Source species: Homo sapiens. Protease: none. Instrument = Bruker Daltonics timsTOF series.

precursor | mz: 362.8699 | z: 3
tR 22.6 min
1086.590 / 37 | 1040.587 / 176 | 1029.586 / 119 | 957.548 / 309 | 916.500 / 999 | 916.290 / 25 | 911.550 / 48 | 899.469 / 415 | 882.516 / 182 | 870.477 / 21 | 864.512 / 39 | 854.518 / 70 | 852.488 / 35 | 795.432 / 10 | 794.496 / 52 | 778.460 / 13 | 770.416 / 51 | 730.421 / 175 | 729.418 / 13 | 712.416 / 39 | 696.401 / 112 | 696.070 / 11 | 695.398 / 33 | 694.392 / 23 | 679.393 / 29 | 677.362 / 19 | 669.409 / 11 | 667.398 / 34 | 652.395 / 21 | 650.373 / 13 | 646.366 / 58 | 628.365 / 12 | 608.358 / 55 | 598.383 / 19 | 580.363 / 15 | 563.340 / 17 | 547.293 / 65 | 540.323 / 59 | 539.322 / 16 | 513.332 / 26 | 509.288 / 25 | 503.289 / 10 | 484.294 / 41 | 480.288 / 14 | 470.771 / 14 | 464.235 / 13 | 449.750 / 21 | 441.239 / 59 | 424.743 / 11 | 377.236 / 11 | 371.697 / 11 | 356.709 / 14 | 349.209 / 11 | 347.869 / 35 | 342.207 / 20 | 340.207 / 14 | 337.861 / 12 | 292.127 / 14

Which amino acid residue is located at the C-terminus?
W, tryptophan.

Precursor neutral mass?
1085.588 Da = 3 × (m/z − 1.00728).

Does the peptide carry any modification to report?
Negative.

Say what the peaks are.
y2 +SW at 292.127, y4 +RV at 547.293, y5 +V at 646.366, y7 +NR at 916.500, y8 +I at 1029.586, b5 at 540.323, b8 +RVS at 882.516, y7-NH3 at 899.469, y7-H2O++ at 449.750, b6-NH3 at 679.393, b6-NH3++ at 340.207, b7-NH3 at 778.460, b8-H2O at 864.512, a8 at 854.518

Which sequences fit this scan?
GINRVRVSW [90%]

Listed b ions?
b5 and b8.

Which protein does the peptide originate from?
Glutamate-rich WD repeat-containing protein 1 (GRWD1, Q9BQ67), residues 151 to 159.

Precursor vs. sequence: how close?
Theory gives m/z 362.8771; the error is then -19.8 ppm.